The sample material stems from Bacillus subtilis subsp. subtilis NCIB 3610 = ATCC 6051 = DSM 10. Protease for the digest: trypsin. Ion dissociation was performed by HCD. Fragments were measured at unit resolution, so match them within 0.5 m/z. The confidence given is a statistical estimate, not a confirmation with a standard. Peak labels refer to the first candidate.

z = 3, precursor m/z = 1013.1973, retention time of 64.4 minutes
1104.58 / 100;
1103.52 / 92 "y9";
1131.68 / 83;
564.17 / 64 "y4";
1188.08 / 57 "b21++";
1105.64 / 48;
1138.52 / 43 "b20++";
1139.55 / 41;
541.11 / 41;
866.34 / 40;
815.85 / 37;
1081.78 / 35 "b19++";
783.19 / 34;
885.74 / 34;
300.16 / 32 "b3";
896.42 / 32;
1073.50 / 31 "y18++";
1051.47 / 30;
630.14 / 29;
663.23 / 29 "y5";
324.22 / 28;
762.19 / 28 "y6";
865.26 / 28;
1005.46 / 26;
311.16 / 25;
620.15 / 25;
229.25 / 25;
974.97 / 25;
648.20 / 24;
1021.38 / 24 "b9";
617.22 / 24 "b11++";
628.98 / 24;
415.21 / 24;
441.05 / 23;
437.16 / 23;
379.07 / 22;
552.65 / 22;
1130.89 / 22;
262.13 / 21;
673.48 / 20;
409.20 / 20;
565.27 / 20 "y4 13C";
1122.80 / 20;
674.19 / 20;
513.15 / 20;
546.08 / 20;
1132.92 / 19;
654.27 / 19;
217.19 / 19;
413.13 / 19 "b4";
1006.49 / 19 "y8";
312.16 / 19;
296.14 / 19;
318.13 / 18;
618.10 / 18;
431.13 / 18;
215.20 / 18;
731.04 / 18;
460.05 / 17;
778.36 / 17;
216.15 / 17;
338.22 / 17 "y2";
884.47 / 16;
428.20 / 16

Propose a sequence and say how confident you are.
LGELVDEHQPDIIINTFPMIVVPEYR
Conf.: 99%

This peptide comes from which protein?
Processive diacylglycerol beta-glucosyltransferase (ugtP, P54166), residues 96 to 121.

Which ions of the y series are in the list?
y2, y4, y5, y6, y8, y9 and y18.